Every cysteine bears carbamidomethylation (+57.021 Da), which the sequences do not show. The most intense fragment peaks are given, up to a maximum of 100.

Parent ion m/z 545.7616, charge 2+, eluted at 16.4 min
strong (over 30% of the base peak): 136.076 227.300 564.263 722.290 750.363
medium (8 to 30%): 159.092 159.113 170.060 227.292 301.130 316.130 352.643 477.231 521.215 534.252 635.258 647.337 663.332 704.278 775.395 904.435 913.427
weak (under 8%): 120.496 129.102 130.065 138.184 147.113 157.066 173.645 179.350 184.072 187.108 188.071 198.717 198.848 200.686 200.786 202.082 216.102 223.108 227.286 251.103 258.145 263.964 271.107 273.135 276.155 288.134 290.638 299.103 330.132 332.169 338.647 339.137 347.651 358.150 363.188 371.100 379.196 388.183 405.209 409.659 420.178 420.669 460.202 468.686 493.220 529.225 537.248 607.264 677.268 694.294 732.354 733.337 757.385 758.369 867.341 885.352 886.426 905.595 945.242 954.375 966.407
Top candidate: WEQIEGNSK
P(correct): 90%
Close rivals: none in contention
Calculated monoisotopic mass: 1089.5091 Da; Error: -0.4 ppm; Share of listed intensity explained: 15%; From protein: Polypeptide N-acetylgalactosaminyltransferase 2 (GALNT2, Q10471); Residues: 522-530; Protein's organism: Homo sapiens; Precursor neutral mass: 1089.509 Da; Order not fixed by the main ion series: G6-S8
Explained peaks: 159.092 imm W, 904.435 y8, 775.395 y7, 647.337 y6, 534.252 y5, 316.130 b2, 147.113 y1, 537.248 precursor-NH3 2+, 758.369 y7-NH3, 288.134 a2, 129.102 y1-H2O, 405.209 y4, 757.385 y7-H2O, 379.196 y7-H2O 2+, 886.426 y8-H2O, 388.183 y4-NH3
Apparently also in the isolation window: HYGYNSYSVSNSEK (3+, m/z 545.57): 276.155 y2, 301.130 b2, 358.150 b3, 363.188 y3, 477.231 y4, 521.215 b4, 564.263 y5, 635.258 b5, 663.332 y6, 722.290 b6, 750.363 y7, 885.352 b7, 913.427 y8

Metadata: Biological source: Homo sapiens. Digested with trypsin. Instrument used: Orbitrap Exploris 480. Fragmentation used: HCD.